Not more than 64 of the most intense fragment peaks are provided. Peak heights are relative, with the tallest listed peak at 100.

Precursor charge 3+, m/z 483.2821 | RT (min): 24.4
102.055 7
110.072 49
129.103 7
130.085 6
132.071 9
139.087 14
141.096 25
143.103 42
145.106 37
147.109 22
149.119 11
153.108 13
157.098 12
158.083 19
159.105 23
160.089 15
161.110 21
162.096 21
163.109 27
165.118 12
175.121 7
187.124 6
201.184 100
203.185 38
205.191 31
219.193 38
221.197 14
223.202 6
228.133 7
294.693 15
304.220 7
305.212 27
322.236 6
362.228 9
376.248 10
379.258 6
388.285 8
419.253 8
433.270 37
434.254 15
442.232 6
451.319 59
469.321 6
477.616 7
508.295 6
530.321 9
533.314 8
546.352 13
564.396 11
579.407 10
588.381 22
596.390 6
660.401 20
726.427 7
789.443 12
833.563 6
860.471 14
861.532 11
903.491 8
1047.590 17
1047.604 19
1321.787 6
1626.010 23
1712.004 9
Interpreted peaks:
| m/z | ion |
|---|---|
| 451.319 | y1 +K[+304.2054] |
| 588.381 | y2 +H |
| 294.693 | y2 2+ |
| 508.295 | y6 2+ |
| 433.270 | b1 +[+304.2054]-Q |
| 546.352 | b2 +L |
| 660.401 | b3 +N |
| 789.443 | b4 +E |
| 860.471 | b5 +A |
| 477.616 | prec-NH3 3+ |
| 102.055 | Imm-E |
| 110.072 | Imm-H |
| 305.212 | tag ion |
First choice: [+304.2054]-QLNEAHK[+304.2054] - very likely
Chemical formula: C49[13C]14H106N18[15N]2O18 | Monoisotopic mass: 1446.8404 Da | Precursor mass error: -11.0 ppm | Backbone bonds with an ion: 6 of 6 | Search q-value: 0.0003 | Precursor neutral mass: 1446.824 Da | Stretches of unproven order: none

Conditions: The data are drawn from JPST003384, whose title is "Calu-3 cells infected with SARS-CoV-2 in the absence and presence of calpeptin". The biological source of the sample is Homo sapiens. The protease here was trypsin. Spectra from TripleTOF 5600.